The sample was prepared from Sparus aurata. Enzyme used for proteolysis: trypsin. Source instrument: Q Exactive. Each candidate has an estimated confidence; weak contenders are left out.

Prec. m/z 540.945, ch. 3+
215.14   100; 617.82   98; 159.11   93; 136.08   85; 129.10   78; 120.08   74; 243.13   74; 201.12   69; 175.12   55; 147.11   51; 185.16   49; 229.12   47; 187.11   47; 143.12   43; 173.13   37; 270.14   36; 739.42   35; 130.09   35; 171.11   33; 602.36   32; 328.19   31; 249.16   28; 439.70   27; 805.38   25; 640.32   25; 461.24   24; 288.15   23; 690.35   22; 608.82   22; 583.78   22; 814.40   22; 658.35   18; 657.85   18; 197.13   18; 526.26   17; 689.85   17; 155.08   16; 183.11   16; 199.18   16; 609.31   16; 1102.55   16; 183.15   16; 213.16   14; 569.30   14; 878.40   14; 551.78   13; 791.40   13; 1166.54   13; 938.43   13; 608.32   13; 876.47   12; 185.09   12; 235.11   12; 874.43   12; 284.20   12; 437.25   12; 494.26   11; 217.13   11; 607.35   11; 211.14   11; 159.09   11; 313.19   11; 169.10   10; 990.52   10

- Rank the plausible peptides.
  IEVIDIM[Oxidation]TDRNTGK [0.99]

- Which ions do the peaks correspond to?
  y1 +K 147.11, y6 690.35, y7 +T 791.40, y8 +M[Oxidation] 938.43, y9^2 +I 526.26, y10 +D 1166.54, y10^2 583.78, y11^2 +I 640.32, y12^2 +V 689.85, b2 +IE 243.13, y1-18 129.10, y1-17 130.09, y2-17 187.11, y3-17 288.15, y8-64 874.43, y9-64^2 494.26, y10-64 1102.55, y10-64^2 551.78, y11-64^2 608.32, y12-64^2 657.85, a2 215.14, internal-VID 328.19, y12-64^2 M+1 658.35

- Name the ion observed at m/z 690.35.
  The ion y6 accounts for m/z 690.35: the last 6 residues (DRNTGK), charge 1+.

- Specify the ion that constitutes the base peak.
  m/z 215.14 is a2: the first 2 residues (IE), charge 1+, minus CO.

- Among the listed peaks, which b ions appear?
  b2.

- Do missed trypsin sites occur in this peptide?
  The sequence shows 1: after R10.